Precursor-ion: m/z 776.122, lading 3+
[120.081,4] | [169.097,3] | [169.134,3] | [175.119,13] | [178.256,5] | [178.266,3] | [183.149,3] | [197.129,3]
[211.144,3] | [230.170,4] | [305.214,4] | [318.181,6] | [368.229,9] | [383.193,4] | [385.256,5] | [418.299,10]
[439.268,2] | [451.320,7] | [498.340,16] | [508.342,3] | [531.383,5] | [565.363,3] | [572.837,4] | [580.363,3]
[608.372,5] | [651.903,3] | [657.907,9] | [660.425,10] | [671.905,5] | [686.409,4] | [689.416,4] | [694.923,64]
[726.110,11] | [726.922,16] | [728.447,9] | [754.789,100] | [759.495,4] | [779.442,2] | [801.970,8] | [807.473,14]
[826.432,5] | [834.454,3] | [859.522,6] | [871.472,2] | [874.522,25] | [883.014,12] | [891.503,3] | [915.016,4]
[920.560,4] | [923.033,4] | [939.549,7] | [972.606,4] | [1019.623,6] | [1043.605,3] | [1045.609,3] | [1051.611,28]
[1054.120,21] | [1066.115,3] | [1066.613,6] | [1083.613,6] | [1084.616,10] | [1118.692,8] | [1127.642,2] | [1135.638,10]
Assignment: [+304.2071]-LLEVDNRVVLPM[+15.9949]ELPIR
Certainty: near certain, 99%
Alternatives: none in contention
Mods: a TMTpro tag on the N-terminus and oxidation on M12
Molecular formula: C98[13C]7H181N25[15N]2O29S
Monoisotopic mass: 2325.3415 Da
Explained intensity: 59%
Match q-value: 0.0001
Measured neutral mass: 2325.344 Da
Residues the ladder does not order: N6-R7, P11-E13, P15-I16
Interpreted peaks: p-CH4SO+++ at 754.789 | y12-CH4SO++ at 694.923 | b5 at 874.522 | y4 at 498.340 | y12++ at 726.922 | y7-CH4SO at 807.473 | y1 at 175.119 | b3 at 660.425 | b1 at 418.299 | y3-NH3 at 368.229 | b10++ at 728.447 | y10-CH4SO at 1118.692 | y9-CH4SO at 1019.623 | b2 at 531.383 | y3 at 385.256 | b9++ at 671.905 | b13++ at 915.016 | y8-CH4SO at 920.560 | intact tag at 305.214 | b4 at 759.495 | b7++ at 572.837 | y7 at 871.472 | b7-NH3 at 1127.642

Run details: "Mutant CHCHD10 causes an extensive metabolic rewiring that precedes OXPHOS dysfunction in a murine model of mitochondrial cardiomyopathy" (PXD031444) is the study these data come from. Sample from Mus musculus. Conditions of this sample: material: heart. Peptides were produced with trypsin as the protease. MS instrument: Orbitrap Fusion Lumos | fragmentation: HCD.